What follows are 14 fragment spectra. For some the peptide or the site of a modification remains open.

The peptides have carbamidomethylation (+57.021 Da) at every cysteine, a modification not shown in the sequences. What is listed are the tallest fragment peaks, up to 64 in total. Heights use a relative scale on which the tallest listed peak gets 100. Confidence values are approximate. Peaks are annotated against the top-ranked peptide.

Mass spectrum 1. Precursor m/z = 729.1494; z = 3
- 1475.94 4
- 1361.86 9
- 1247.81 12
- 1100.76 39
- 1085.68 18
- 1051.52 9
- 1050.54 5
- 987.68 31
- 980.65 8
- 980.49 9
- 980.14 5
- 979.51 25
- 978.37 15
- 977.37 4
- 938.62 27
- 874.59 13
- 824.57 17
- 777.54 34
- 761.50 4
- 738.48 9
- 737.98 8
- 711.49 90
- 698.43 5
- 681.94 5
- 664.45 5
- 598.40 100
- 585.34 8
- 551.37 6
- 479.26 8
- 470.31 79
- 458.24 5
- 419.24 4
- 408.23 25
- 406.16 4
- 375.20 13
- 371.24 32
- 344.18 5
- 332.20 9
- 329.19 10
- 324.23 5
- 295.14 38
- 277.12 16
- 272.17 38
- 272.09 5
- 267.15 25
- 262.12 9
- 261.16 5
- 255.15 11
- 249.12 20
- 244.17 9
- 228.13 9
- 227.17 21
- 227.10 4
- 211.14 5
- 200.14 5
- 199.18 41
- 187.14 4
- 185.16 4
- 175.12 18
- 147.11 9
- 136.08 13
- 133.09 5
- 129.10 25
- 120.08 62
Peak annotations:
m/z 175.12: y1
m/z 272.17: y2
m/z 371.24: y3
m/z 470.31: y4
m/z 598.40: y5
m/z 711.49: y6
m/z 824.57: y7
m/z 938.62: y8
m/z 1085.68: y9
m/z 761.50: y13²⁺
m/z 980.14: y17²⁺
m/z 227.17: b2
m/z 324.23: b3
m/z 664.45: b6
m/z 777.54: b7
m/z 874.59: b8
m/z 987.68: b9
m/z 1100.76: b10
m/z 1247.81: b11
m/z 1361.86: b12
m/z 737.98: b13²⁺
m/z 255.15: y2-NH3
m/z 199.18: a2
m/z 200.14: int NL-CO
m/z 211.14: int LP
m/z 228.13: int NL
m/z 261.16: int LF
m/z 262.12: int FN
m/z 375.20: int LFN
m/z 585.34: int PLLFN
m/z 120.08: immonium F
m/z 738.48: b13²⁺ 13C
Candidate: LLPLRALPLLFNLIKVVPR
Estimated confidence: high, 99%
Precursor error: +1.2 ppm; Backbone bonds with an ion: 15 of 18; Observed mass: 2184.426 Da; Order not shown by the fragments: L4-A6

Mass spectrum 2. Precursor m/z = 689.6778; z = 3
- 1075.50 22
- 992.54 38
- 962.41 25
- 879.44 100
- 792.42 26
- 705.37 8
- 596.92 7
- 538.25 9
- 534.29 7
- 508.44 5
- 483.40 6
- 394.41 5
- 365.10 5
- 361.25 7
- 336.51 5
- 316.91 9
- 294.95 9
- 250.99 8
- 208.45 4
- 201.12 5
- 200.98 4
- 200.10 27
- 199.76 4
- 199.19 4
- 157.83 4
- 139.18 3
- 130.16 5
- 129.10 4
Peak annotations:
m/z 361.25: y3
m/z 705.37: y6
m/z 792.42: y7
m/z 879.44: y8
m/z 992.54: y9
m/z 200.10: b2
m/z 962.41: b8
m/z 1075.50: b9
m/z 129.10: y1-H2O
m/z 201.12: int IS
Candidate: AQLQM(ox)MENLISSSQETIK
Estimated confidence: low, 45%
Next best: AQLQMM(ox)ENLISSSQETIK, low, 45%
Observed mass: 2066.012 Da

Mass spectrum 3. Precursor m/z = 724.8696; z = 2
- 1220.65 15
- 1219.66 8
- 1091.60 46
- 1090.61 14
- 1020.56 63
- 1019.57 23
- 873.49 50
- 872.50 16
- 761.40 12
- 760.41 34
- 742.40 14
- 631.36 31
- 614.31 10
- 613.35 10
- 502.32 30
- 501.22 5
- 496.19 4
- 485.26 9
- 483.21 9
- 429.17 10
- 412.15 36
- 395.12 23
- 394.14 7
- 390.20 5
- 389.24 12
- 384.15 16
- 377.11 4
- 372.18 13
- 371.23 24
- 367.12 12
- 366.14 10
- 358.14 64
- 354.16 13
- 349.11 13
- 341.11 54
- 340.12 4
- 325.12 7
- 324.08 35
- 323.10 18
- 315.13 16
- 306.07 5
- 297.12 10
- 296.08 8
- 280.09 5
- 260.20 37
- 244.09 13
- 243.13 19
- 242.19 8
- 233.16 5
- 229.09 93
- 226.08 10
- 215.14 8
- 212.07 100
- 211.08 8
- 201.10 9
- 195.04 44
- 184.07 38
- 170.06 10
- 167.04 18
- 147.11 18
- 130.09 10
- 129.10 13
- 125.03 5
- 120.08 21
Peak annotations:
m/z 147.11: y1
m/z 260.20: y2
m/z 389.24: y3
m/z 502.32: y4
m/z 631.36: y5
m/z 760.41: y6
m/z 873.49: y7
m/z 1020.56: y8
m/z 1091.60: y9
m/z 1220.65: y10
m/z 229.09: b2
m/z 358.14: b3
m/z 429.17: b4
m/z 129.10: y1-H2O
m/z 130.09: y1-NH3
m/z 242.19: y2-H2O
m/z 371.23: y3-H2O
m/z 613.35: y5-H2O
m/z 742.40: y6-H2O
m/z 211.08: b2-H2O
m/z 212.07: b2-NH3
m/z 340.12: b3-H2O
m/z 341.11: b3-NH3
m/z 412.15: b4-NH3
m/z 201.10: a2
m/z 215.14: int LQ(deam)-CO
m/z 226.08: int NE-H2O
m/z 243.13: int LQ(deam)
m/z 244.09: int NE
m/z 297.12: int NEA-H2O
m/z 315.13: int NEA
m/z 354.16: int LQ(deam)E-H2O
m/z 372.18: int LQ(deam)E
m/z 390.20: int FLQ(deam)
m/z 120.08: immonium F
Candidate: NNEAFLQ(deam)ELELK
Estimated confidence: high, 99%
Precursor error: +3.6 ppm; Backbone bonds with an ion: 10 of 11; Observed mass: 1447.725 Da; Order not shown by the fragments: none

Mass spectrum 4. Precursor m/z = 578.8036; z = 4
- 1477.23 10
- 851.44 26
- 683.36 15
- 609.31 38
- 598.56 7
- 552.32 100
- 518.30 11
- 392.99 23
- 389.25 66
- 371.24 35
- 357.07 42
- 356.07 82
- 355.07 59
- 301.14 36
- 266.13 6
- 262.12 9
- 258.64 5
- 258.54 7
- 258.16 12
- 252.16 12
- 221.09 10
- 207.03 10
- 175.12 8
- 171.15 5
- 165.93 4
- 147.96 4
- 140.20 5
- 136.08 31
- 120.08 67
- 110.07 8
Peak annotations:
m/z 175.12: y1
m/z 389.25: y3
m/z 552.32: y4
m/z 683.36: y5
m/z 266.13: b2
m/z 609.31: b5
m/z 851.44: b7
m/z 258.16: y2-H2O
m/z 371.24: y3-H2O
m/z 262.12: int FN
m/z 518.30: int KEFL
m/z 110.07: immonium H
m/z 120.08: immonium F
m/z 136.08: immonium Y
Candidate: HQTLELEKEFLFNMYLTR
Estimated confidence: fairly high, 90%
Precursor error: +7.9 ppm; Backbone bonds with an ion: 7 of 17; Observed mass: 2311.185 Da; Order not shown by the fragments: H1-Q2, T3-E5, L6-E7, K8-N13, L16-T17

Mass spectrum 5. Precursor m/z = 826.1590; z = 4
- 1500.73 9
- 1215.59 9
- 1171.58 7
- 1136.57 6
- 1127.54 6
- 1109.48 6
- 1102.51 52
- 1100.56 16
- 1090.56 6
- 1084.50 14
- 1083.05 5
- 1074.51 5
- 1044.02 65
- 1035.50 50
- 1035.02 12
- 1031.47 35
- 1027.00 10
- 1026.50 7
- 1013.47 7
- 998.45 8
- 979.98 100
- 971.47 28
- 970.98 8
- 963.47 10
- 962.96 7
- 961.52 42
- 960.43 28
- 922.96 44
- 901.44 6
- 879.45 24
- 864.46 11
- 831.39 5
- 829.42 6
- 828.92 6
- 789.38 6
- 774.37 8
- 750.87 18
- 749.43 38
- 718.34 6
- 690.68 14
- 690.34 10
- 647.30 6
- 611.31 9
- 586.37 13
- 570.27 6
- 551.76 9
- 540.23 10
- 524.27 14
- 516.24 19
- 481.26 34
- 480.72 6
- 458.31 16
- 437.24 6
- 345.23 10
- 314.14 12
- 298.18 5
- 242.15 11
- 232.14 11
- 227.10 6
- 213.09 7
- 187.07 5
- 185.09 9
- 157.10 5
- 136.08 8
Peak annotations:
m/z 232.14: y2
m/z 345.23: y3
m/z 458.31: y4
m/z 586.37: y5
m/z 749.43: y6
m/z 864.46: y7
m/z 961.52: y8
m/z 481.26: y8²⁺
m/z 1090.56: y9
m/z 1500.73: y13
m/z 750.87: y13²⁺
m/z 828.92: y14²⁺
m/z 879.45: y15²⁺
m/z 922.96: y16²⁺
m/z 979.98: y17²⁺
m/z 1044.02: y18²⁺
m/z 1100.56: y19²⁺
m/z 185.09: b2
m/z 314.14: b3
m/z 524.27: b5
m/z 611.31: b6
m/z 774.37: b7
m/z 831.39: b8
m/z 960.43: b9
m/z 1031.47: b10
m/z 1102.51: b11
m/z 1215.59: b12
m/z 901.44: b17²⁺
m/z 970.98: y17-H2O²⁺
m/z 971.47: y17-NH3²⁺
m/z 1035.02: y18-H2O²⁺
m/z 1035.50: y18-NH3²⁺
m/z 1084.50: b11-H2O
m/z 157.10: a2
m/z 1074.51: a11
m/z 187.07: int GE
m/z 213.09: int PD
m/z 227.10: int PE
m/z 242.15: int LQ
m/z 298.18: int PLS
m/z 437.24: int PEPL
m/z 540.23: int PPSEE
m/z 647.30: int PLSYGE
m/z 136.08: immonium Y
m/z 829.42: y14²⁺ 13C
Candidate: SPEPLSYGEAALQNSTRPPSEEPDYQLLGR
Estimated confidence: medium, 80%
Next best: PSEPLSYGEAALQNSTRPPSEEPDYQLLGR, very low, 20%
Observed mass: 3300.607 Da

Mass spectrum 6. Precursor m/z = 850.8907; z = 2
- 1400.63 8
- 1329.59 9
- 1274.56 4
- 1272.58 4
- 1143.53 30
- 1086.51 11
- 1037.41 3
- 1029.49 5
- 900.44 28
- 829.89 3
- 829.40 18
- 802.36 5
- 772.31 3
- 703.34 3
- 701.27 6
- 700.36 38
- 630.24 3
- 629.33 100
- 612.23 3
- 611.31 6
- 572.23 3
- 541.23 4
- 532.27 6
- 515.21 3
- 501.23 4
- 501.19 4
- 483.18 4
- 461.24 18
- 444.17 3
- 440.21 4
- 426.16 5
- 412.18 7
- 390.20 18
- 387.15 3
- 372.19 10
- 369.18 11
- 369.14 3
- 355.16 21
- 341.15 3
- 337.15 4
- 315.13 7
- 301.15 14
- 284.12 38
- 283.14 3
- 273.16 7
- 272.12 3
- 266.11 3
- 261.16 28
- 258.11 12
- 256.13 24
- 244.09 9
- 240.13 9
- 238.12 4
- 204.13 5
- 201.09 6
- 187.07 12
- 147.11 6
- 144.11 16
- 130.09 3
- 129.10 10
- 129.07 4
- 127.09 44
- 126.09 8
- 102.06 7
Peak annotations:
m/z 147.11: y1
m/z 204.13: y2
m/z 261.16: y3
m/z 390.20: y4
m/z 461.24: y5
m/z 532.27: y6
m/z 629.33: y7
m/z 700.36: y8
m/z 829.40: y9
m/z 900.44: y10
m/z 1029.49: y11
m/z 1086.51: y12
m/z 1143.53: y13
m/z 1272.58: y14
m/z 1329.59: y15
m/z 1400.63: y16
m/z 301.15: b2
m/z 372.19: b3
m/z 129.10: y1-H2O
m/z 130.09: y1-NH3
m/z 611.31: y7-H2O
m/z 283.14: b2-H2O
m/z 284.12: b2-NH3
m/z 355.16: b3-NH3
m/z 412.18: b4-NH3
m/z 541.23: b5-NH3
m/z 144.11: a1
m/z 273.16: a2
m/z 129.07: int AG
m/z 187.07: int GE
m/z 201.09: int EA
m/z 240.13: int APA
m/z 244.09: int GEG
m/z 258.11: int EAG
m/z 272.12: int AEA
m/z 315.13: int AGEG
m/z 369.18: int AEAP
m/z 387.15: int EAGE
m/z 102.06: immonium E
Candidate: (carb)-KEAGEGGEAEAPAAEGGK
Estimated confidence: high, 98%
Precursor error: +1.1 ppm; Backbone bonds with an ion: 16 of 17; Observed mass: 1699.767 Da; Order not shown by the fragments: K1-E2

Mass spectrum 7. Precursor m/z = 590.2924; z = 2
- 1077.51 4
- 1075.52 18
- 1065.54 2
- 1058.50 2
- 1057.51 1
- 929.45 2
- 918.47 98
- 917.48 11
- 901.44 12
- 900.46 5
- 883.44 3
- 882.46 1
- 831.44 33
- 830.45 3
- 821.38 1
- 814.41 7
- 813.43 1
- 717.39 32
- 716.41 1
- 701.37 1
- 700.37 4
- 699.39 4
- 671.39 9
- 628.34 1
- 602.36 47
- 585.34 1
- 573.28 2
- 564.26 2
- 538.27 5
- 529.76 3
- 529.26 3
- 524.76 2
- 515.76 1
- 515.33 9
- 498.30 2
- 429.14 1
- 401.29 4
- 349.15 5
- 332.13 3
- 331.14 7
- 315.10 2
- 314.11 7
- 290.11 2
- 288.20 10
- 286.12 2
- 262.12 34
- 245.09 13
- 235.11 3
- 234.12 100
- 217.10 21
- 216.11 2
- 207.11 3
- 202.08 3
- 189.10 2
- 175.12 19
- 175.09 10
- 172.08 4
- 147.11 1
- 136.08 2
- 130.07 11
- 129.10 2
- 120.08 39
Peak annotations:
m/z 175.12: y1
m/z 288.20: y2
m/z 401.29: y3
m/z 515.33: y4
m/z 602.36: y5
m/z 717.39: y6
m/z 831.44: y7
m/z 918.47: y8
m/z 1065.54: y9
m/z 262.12: b2
m/z 349.15: b3
m/z 498.30: y4-NH3
m/z 699.39: y6-H2O
m/z 700.37: y6-NH3
m/z 813.43: y7-H2O
m/z 814.41: y7-NH3
m/z 900.46: y8-H2O
m/z 901.44: y8-NH3
m/z 524.76: y9-NH3²⁺
m/z 245.09: b2-NH3
m/z 331.14: b3-H2O
m/z 332.13: b3-NH3
m/z 234.12: a2
m/z 202.08: int SN
m/z 207.11: int FS-CO
m/z 217.10: int FS-H2O
m/z 235.11: int FS
m/z 120.08: immonium F
Candidate: NFSNN(deam)SNLIR
Estimated confidence: high, 98%
Precursor error: +1.9 ppm; Backbone bonds with an ion: 9 of 9; Observed mass: 1178.570 Da; Order not shown by the fragments: none

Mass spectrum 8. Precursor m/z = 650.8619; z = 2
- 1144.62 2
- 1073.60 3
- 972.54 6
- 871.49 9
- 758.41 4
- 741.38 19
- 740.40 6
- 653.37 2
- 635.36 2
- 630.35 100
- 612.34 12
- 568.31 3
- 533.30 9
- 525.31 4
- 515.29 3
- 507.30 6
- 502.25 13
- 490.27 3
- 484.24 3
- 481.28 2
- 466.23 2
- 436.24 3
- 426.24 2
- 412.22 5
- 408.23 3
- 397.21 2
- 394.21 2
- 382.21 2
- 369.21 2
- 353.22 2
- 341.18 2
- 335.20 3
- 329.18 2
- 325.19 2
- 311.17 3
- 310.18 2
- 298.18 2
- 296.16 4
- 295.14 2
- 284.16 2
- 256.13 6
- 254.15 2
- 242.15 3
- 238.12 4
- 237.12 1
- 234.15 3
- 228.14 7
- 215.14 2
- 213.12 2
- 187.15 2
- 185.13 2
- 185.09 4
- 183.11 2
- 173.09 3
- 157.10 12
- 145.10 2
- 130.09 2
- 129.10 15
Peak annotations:
m/z 234.15: y2
m/z 335.20: y3
m/z 436.24: y4
m/z 533.30: y5
m/z 630.35: y6
m/z 758.41: y7
m/z 871.49: y8
m/z 972.54: y9
m/z 1073.60: y10
m/z 1144.62: y11
m/z 157.10: b2
m/z 228.14: b3
m/z 329.18: b4
m/z 130.09: y1-NH3
m/z 515.29: y5-H2O
m/z 612.34: y6-H2O
m/z 740.40: y7-H2O
m/z 741.38: y7-NH3
m/z 311.17: b4-H2O
m/z 412.22: b5-H2O
m/z 525.31: b6-H2O
m/z 653.37: b7-H2O
m/z 129.10: a2
m/z 145.10: int AT-CO
m/z 173.09: int AT
m/z 187.15: int TL-CO
m/z 215.14: int TL
m/z 242.15: int LQ
m/z 296.16: int PPT
m/z 397.21: int PPTT
m/z 484.24: int PPTTS
Candidate: GVATTLQPPTTSK
Estimated confidence: high, 99%
Precursor error: +4.5 ppm; Backbone bonds with an ion: 10 of 12; Observed mass: 1299.709 Da; Order not shown by the fragments: G1-V2, S12-K13

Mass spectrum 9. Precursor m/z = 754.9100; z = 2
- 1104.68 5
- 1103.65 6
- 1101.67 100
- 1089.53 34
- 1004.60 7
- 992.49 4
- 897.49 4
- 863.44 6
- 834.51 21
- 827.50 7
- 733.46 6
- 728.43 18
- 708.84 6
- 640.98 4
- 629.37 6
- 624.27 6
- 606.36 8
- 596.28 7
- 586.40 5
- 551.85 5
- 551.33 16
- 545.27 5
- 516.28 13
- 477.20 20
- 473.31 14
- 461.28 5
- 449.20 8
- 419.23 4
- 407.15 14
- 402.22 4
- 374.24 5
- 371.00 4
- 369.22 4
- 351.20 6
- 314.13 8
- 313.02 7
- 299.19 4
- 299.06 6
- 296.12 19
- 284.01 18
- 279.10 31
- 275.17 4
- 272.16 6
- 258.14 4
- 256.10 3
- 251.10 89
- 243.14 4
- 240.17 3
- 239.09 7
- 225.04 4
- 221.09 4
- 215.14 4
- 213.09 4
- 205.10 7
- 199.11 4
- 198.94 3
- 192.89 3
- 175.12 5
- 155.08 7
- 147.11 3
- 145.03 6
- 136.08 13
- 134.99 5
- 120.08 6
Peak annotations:
m/z 147.11: y1
m/z 275.17: y2
m/z 374.24: y3
m/z 473.31: y4
m/z 586.40: y5
m/z 733.46: y6
m/z 834.51: y7
m/z 1101.67: y10
m/z 551.33: y10²⁺
m/z 279.10: b2
m/z 407.15: b3
m/z 258.14: y2-NH3
m/z 606.36: y11-H2O²⁺
m/z 251.10: a2
m/z 155.08: int PG
m/z 215.14: int IT
m/z 272.16: int GIT
m/z 369.22: int PGIT
m/z 419.23: int GITF
m/z 461.28: int TFIV
m/z 516.28: int PGITF
m/z 629.37: int PGITFI
m/z 120.08: immonium F
m/z 136.08: immonium Y
Candidate: DYQPGITFIVVQK with an M+1 precursor
Estimated confidence: fairly high, 90%
Backbone bonds with an ion: 9 of 12; Observed mass: 1507.805 Da (M+1 peak); Order not shown by the fragments: D1-Y2, P4-I6

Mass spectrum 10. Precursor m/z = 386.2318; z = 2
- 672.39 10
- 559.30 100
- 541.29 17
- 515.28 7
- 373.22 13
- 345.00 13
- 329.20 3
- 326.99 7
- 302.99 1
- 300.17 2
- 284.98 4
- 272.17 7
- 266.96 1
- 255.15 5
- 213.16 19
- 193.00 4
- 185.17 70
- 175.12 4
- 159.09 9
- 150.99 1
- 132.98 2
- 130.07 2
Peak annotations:
m/z 175.12: y1
m/z 272.17: y2
m/z 373.22: y3
m/z 559.30: y4
m/z 672.39: y5
m/z 213.16: b2
m/z 255.15: y2-NH3
m/z 541.29: y4-H2O
m/z 185.17: a2
m/z 300.17: int LW
m/z 159.09: immonium W
Candidate: VLWTPR
Estimated confidence: high, 99%
Precursor error: +6.7 ppm; Backbone bonds with an ion: 5 of 5; Observed mass: 770.449 Da; Order not shown by the fragments: none

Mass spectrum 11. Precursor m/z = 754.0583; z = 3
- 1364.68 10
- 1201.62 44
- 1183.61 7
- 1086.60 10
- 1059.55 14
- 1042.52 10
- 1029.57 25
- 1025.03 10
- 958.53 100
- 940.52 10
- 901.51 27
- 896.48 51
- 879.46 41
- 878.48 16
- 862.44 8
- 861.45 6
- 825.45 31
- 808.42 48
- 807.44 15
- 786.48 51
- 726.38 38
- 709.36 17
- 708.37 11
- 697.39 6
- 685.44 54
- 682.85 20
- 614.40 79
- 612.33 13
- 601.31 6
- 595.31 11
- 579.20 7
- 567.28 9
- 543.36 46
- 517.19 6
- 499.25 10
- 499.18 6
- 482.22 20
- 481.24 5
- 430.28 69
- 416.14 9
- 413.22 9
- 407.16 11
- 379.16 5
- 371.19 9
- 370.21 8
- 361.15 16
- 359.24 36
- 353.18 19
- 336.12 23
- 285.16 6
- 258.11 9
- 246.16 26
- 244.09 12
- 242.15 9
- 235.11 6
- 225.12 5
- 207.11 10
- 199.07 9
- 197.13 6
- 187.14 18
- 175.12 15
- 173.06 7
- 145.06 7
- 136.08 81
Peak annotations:
m/z 175.12: y1
m/z 246.16: y2
m/z 359.24: y3
m/z 430.28: y4
m/z 543.36: y5
m/z 614.40: y6
m/z 685.44: y7
m/z 786.48: y8
m/z 901.51: y9
m/z 958.53: y10
m/z 1029.57: y11
m/z 1086.60: y12
m/z 1201.62: y13
m/z 601.31: y13²⁺
m/z 1364.68: y14
m/z 682.85: y14²⁺
m/z 242.15: b2
m/z 370.21: b3
m/z 499.25: b4
m/z 612.33: b5
m/z 726.38: b6
m/z 825.45: b7
m/z 896.48: b8
m/z 1059.55: b9
m/z 940.52: y10-H2O
m/z 1183.61: y13-H2O
m/z 225.12: b2-NH3
m/z 353.18: b3-NH3
m/z 481.24: b4-H2O
m/z 482.22: b4-NH3
m/z 595.31: b5-NH3
m/z 708.37: b6-H2O
m/z 709.36: b6-NH3
m/z 807.44: b7-H2O
m/z 808.42: b7-NH3
m/z 878.48: b8-H2O
m/z 879.46: b8-NH3
m/z 1042.52: b9-NH3
m/z 145.06: int N(deam)G-CO
m/z 173.06: int N(deam)G
m/z 207.11: int AY-CO
m/z 235.11: int AY
m/z 244.09: int N(deam)GA
m/z 258.11: int QE
m/z 285.16: int NVA
m/z 336.12: int YN(deam)G
m/z 371.19: int LQE
m/z 407.16: int AYN(deam)G
m/z 136.08: immonium Y
Candidate: QLQELNVAYN(deam)GAGDTAALALAR
Estimated confidence: high, 99%
Precursor error: +1.6 ppm; Backbone bonds with an ion: 20 of 21; Observed mass: 2259.153 Da; Order not shown by the fragments: Q1-L2

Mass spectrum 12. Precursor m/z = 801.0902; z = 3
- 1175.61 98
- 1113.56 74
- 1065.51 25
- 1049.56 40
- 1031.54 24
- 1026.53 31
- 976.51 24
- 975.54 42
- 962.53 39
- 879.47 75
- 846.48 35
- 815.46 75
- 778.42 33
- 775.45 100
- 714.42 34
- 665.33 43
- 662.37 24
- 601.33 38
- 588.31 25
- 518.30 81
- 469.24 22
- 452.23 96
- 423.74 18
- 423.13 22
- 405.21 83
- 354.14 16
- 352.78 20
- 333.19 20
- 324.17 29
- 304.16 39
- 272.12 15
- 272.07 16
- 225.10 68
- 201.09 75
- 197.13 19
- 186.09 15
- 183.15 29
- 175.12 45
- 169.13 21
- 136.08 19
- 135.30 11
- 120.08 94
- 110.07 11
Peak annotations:
m/z 175.12: y1
m/z 304.16: y2
m/z 405.21: y3
m/z 518.30: y4
m/z 665.33: y5
m/z 778.42: y6
m/z 879.47: y7
m/z 1026.53: y8
m/z 1113.56: y9
m/z 225.10: b2
m/z 324.17: b3
m/z 452.23: b4
m/z 662.37: b6
m/z 775.45: b7
m/z 846.48: b8
m/z 423.74: b8²⁺
m/z 975.54: b9
m/z 1175.61: b11
m/z 588.31: b11²⁺
m/z 1049.56: b19²⁺
m/z 601.33: y5-CH4SO
m/z 714.42: y6-CH4SO
m/z 815.46: y7-CH4SO
m/z 201.09: int AE
m/z 272.12: int AEA
m/z 110.07: immonium H
m/z 120.08: immonium F
Candidate: SHVQPLLAEAEISFTLM(ox)LTER
Estimated confidence: high, 99%
Precursor error: +5.4 ppm; Backbone bonds with an ion: 17 of 20; Observed mass: 2400.249 Da; Order not shown by the fragments: S1-H2, P5-L6, A10-E11

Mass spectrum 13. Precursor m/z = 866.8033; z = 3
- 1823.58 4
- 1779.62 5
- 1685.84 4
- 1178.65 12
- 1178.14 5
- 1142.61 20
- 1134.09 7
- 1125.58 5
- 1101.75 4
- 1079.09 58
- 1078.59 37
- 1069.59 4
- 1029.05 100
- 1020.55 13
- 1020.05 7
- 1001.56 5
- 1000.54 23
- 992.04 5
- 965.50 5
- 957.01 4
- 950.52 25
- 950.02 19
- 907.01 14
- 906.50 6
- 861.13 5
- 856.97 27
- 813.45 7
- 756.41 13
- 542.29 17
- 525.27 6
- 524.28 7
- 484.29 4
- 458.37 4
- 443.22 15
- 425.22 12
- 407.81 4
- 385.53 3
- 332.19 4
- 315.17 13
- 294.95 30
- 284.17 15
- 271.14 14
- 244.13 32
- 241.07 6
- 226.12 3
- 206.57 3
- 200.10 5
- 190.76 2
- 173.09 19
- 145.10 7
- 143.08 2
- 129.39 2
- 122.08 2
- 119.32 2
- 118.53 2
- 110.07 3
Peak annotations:
m/z 284.17: y2
m/z 484.29: y4
m/z 813.45: y15²⁺
m/z 856.97: y16²⁺
m/z 906.50: y17²⁺
m/z 950.02: y18²⁺
m/z 1000.54: y19²⁺
m/z 1029.05: y20²⁺
m/z 1078.59: y21²⁺
m/z 1142.61: y22²⁺
m/z 1178.14: y23²⁺
m/z 173.09: b2
m/z 244.13: b3
m/z 315.17: b4
m/z 443.22: b5
m/z 542.29: b6
m/z 992.04: y19-NH3²⁺
m/z 1020.05: y20-H2O²⁺
m/z 1020.55: y20-NH3²⁺
m/z 1134.09: y22-NH3²⁺
m/z 226.12: b3-H2O
m/z 425.22: b5-H2O
m/z 524.28: b6-H2O
m/z 525.27: b6-NH3
m/z 145.10: a2
m/z 861.13: p-NH3³⁺
m/z 143.08: int AA
m/z 200.10: int AQ
m/z 271.14: int AAQ
m/z 110.07: immonium H
m/z 950.52: y18²⁺ 13C
m/z 1079.09: y21²⁺ 13C
m/z 1178.65: y23²⁺ 13C
Candidate: TAAAQVGTSVSSATNTSTRPIITVHK
Estimated confidence: fairly high, 90%
Precursor error: +4.1 ppm; Backbone bonds with an ion: 12 of 25; Observed mass: 2597.388 Da; Order not shown by the fragments: T1-A2, S12-I22, T23-V24, H25-K26

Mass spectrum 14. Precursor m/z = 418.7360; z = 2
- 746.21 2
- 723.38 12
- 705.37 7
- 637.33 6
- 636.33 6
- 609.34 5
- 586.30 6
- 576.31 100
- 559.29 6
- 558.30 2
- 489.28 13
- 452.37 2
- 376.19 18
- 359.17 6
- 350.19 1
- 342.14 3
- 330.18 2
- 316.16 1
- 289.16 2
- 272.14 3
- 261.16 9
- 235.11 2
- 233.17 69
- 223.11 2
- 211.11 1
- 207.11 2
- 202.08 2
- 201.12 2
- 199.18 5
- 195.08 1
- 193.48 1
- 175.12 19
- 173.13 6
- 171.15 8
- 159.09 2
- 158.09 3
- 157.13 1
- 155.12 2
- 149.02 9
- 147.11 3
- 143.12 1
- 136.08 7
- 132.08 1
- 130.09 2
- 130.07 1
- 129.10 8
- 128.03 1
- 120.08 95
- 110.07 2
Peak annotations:
m/z 175.12: y1
m/z 289.16: y2
m/z 376.19: y3
m/z 489.28: y4
m/z 576.31: y5
m/z 723.38: y6
m/z 261.16: b2
m/z 158.09: y1-NH3
m/z 272.14: y2-NH3
m/z 359.17: y3-NH3
m/z 558.30: y5-H2O
m/z 705.37: y6-H2O
m/z 330.18: b3-H2O
m/z 233.17: a2
m/z 173.13: int SI-CO
m/z 201.12: int SI
m/z 202.08: int SN
m/z 207.11: int FS-CO
m/z 235.11: int FS
m/z 120.08: immonium F
Candidate: LFSISNR
Estimated confidence: high, 99%
Precursor error: +2.7 ppm; Backbone bonds with an ion: 6 of 6; Observed mass: 835.457 Da; Order not shown by the fragments: none

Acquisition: Biological source: Homo sapiens. Enzyme used for proteolysis: trypsin. Dissociation method: HCD.